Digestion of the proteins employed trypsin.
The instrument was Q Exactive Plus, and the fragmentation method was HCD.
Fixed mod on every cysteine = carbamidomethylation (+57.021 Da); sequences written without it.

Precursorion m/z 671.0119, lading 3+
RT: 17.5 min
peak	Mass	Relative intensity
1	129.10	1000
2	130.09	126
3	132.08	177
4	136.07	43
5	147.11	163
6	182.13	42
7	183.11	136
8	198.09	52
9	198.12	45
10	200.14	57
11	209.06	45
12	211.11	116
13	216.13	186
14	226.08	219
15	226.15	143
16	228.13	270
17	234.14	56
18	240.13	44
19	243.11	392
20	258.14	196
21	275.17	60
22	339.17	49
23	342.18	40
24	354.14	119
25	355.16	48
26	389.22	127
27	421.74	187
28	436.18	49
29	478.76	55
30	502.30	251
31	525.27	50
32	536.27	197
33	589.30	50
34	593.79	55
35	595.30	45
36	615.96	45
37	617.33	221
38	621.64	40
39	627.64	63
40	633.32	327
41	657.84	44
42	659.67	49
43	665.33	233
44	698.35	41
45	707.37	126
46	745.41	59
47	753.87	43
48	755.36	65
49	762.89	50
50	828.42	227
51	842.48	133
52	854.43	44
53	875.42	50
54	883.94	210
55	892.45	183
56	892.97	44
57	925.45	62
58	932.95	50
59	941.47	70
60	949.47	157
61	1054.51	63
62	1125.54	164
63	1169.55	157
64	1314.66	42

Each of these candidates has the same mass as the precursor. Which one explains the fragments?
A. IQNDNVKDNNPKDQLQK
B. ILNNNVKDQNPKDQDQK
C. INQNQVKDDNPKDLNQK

C, that is, INQNQVKDDNPKDLNQK. Count of matched b and y ions: 5 for A, 4 for B and 21 for C.

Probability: 99%
Fragment annotation: 129.10 y1-H2O; 130.09 y1-NH3; 147.11 y1; 200.14 a2; 211.11 b2-NH3; 226.15 PK internal; 228.13 b2; 243.11 NQ internal; 258.14 y2-NH3; 275.17 y2; 339.17 b3-NH3; 342.18 NQV internal; 389.22 y3; 421.74 y7 2+; 478.76 y8 2+; 502.30 y4; 536.27 y9 2+; 593.79 y10 2+; 595.30 y15 3+; 617.33 y5; 633.32 y16 3+; 657.84 y11 2+; 665.33 precursor-NH3 3+; 698.35 y12-H2O 2+; 707.37 y12 2+; 745.41 y6; 755.36 b13 2+; 762.89 y13-NH3 2+; 828.42 y14 2+; 842.48 y7; 883.94 y15-NH3 2+; 892.45 y15 2+; 932.95 b16 2+; 949.47 y16 2+; 1054.51 y9-NH3; 1169.55 b10; 1314.66 y11